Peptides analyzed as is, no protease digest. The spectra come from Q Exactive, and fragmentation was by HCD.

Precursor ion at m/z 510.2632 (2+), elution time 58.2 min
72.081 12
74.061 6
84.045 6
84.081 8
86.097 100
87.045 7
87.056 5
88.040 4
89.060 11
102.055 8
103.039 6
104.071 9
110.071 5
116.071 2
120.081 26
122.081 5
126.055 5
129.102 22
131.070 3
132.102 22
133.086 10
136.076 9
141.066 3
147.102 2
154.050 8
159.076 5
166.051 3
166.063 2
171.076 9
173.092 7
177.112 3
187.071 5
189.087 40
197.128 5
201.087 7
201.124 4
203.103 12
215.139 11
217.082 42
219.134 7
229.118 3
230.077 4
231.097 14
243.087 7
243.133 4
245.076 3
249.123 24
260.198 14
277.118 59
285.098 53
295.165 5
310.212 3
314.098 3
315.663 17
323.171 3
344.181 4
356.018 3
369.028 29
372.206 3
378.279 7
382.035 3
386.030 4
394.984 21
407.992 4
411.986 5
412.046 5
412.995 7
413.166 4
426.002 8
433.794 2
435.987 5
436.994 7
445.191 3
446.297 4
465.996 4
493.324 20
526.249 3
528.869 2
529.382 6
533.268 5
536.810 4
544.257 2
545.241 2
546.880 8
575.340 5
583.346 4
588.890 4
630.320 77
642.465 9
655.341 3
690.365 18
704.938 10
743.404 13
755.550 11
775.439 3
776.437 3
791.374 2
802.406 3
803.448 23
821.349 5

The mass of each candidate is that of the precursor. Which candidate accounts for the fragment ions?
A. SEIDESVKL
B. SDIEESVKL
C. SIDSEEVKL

Option A, SEIDESVKL.

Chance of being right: 90%
Ion assignments: 72.081 [immonium V] | 84.045 [immonium E-H2O] | 84.081 [immonium K-NH3] | 86.097 [immonium L/I] | 88.040 [immonium D] | 102.055 [immonium E] | 132.102 [y1] | 189.087 [a2] | 215.139 [y4-NH3++] | 217.082 [b2] | 260.198 [y2] | 445.191 [b4] | 446.297 [y4] | 575.340 [y5] | 690.365 [y6] | 803.448 [y7]